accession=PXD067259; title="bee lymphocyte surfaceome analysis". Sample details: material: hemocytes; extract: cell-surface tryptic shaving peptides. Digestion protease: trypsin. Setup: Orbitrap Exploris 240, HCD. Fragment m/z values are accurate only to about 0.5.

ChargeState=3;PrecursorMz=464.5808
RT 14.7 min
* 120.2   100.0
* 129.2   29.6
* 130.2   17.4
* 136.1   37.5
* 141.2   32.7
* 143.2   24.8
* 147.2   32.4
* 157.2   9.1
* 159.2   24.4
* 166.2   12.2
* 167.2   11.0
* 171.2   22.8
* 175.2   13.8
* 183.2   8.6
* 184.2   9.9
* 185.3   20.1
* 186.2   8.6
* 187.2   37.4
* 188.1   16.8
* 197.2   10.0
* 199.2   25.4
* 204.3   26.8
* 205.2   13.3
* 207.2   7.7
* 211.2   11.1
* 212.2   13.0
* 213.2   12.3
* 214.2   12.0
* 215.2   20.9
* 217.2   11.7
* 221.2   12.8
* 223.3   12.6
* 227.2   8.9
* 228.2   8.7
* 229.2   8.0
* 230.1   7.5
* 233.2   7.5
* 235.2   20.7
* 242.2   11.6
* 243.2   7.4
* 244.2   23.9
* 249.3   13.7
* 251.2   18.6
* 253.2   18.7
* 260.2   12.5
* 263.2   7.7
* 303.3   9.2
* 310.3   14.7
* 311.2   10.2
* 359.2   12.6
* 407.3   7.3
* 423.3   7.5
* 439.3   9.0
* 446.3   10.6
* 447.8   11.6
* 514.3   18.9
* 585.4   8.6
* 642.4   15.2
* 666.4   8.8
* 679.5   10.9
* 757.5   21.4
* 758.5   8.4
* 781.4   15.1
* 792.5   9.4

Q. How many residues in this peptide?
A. It contains 14 residues.

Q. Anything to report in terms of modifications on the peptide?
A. None to report.

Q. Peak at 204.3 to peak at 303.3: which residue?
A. Peak-to-peak difference 99.0; matches valine (V), residue mass 99.1.

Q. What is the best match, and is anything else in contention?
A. ADVVLHDGAPNVGK [confident]

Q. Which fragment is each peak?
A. y1-H2O 129.2 | y1 147.2 | a2 159.2 | b2 187.2 | y2 204.3 | y3 303.3 | y9 2+ 447.8 | y5 514.3 | y6 585.4 | y7 642.4 | y8 757.5 | y8 iso1 758.5

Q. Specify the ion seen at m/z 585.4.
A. The annotation at m/z 585.4 is y6, which stands for the last 6 residues (APNVGK), charge 1+.